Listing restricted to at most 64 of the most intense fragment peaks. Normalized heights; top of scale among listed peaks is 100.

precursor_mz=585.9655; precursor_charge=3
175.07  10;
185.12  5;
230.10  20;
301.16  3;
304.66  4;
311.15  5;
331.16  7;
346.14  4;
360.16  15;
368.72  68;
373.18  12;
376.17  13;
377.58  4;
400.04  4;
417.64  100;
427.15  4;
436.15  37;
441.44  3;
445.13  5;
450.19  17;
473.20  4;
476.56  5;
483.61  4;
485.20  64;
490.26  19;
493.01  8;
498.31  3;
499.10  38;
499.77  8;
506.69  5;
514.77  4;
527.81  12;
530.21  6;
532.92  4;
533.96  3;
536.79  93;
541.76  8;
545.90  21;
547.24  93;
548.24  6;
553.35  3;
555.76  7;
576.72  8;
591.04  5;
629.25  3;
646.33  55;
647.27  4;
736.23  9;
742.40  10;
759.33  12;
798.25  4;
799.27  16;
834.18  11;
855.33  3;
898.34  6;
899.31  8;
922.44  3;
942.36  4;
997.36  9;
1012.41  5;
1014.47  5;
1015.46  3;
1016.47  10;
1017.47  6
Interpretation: [TMT6plex]-S[Phospho]HGQDYLVGNK[TMT6plex]
ID confidence: secure, 99%
PTMs: a TMT 6/10/11-plex tag on the N-terminus, phosphorylation on S1 and a TMT 6/10/11-plex tag on K11 | Monoisotopic mass: 1754.8758 Da | Precursor error: -0.7 ppm | Explained intensity: 59%
Identified fragments:
* 417.64 = b5(2+)
* 547.24 = y3
* 368.72 = b5-H3PO4(2+)
* 646.33 = y4
* 499.10 = b6(2+)
* 436.15 = b2-H3PO4
* 490.26 = y2
* 450.19 = b6-H3PO4(2+)
* 360.16 = b4(2+)
* 376.17 = y1
* 759.33 = y5
* 834.18 = b5
* 742.40 = y5-NH3
* 997.36 = b6
* 736.23 = b5-H3PO4
* 899.31 = b6-H3PO4
* 555.76 = b7(2+)
* 548.24 = y3 iso1
* 530.21 = y3-NH3
* 311.15 = b4-H3PO4(2+)
* 506.69 = b7-H3PO4(2+)
* 1012.41 = b7-H3PO4
* 473.20 = y2-NH3
* 647.27 = y4 iso1
* 922.44 = y6
* 629.25 = y4-NH3

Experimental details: Sample origin: Homo sapiens. Sample conditions: material: liver biopsy; clinical group: chronic hepatitis C virus infection; treatment: before and after direct-acting antiviral therapy mixed in TMT plex. Measurements were performed with Orbitrap Fusion as the instrument. Low-resolution MS/MS; allow 0.5 m/z on fragment masses.